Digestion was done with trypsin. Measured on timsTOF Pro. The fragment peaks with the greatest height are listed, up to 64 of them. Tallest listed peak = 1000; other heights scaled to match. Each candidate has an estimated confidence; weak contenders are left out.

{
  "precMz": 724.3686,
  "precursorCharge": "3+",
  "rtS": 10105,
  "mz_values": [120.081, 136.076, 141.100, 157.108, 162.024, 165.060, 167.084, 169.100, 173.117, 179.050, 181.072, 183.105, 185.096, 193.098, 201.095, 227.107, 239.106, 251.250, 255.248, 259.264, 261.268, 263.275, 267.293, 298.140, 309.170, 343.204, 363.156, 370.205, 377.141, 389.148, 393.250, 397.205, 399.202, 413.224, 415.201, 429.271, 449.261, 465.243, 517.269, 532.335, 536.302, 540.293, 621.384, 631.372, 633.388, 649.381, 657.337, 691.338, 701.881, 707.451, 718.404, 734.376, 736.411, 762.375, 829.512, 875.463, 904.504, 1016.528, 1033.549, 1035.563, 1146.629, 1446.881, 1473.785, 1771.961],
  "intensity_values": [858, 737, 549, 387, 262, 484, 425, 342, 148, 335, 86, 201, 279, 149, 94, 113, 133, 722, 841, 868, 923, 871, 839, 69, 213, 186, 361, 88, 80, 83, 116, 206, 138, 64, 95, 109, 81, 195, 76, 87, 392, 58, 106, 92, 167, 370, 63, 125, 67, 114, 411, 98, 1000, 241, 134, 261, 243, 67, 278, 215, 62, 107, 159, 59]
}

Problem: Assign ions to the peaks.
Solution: y2 at 239.106, b2 at 449.261, b3 at 536.302, b4 at 649.381, b5 at 736.411, b7 at 904.504, b8 at 1033.549, b9 at 1146.629, b12 at 1473.785, b4-H2O at 631.372, b5-H2O at 718.404, a4 at 621.384, internal PAE at 298.140, internal LQQ at 370.205, Y immonium at 136.076

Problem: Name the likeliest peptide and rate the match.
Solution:
1. [TMTpro]-SGSISPAELQQALSQMGY (secure)

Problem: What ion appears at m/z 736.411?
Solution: m/z 736.411 represents b5, namely the first 5 residues (SGSIS), charge 1+.